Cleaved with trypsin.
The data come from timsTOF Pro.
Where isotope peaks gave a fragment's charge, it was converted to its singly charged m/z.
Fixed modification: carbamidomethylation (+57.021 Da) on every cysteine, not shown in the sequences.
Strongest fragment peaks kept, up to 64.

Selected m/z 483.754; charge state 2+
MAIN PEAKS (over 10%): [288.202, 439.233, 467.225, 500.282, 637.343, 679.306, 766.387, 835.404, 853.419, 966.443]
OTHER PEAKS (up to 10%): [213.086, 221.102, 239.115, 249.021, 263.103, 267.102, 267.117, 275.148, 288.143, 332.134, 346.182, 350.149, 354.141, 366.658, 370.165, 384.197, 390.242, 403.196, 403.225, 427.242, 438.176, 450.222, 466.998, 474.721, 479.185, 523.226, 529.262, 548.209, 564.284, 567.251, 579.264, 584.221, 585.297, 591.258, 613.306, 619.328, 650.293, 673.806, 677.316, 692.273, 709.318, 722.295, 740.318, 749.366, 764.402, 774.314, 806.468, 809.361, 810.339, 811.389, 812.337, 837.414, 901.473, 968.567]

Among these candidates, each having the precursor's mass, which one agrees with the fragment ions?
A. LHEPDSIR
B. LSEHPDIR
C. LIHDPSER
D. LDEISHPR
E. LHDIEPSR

Option B. In terms of matched b and y ions, the counts are 3 for A, 9 for B, 2 for C, 1 for D and 1 for E.

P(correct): 99%
Peaks accounted for: 213.086 = internal PD | 288.202 = y2 | 350.149 = internal HPD | 354.141 = internal SEH | 403.225 = y3 | 439.233 = a4 | 467.225 = b4 | 500.282 = y4 | 564.284 = b5 | 619.328 = y5-H2O | 637.343 = y5 | 679.306 = b6 | 749.366 = y6-NH3 | 766.387 = y6 | 835.404 = y7-H2O | 853.419 = y7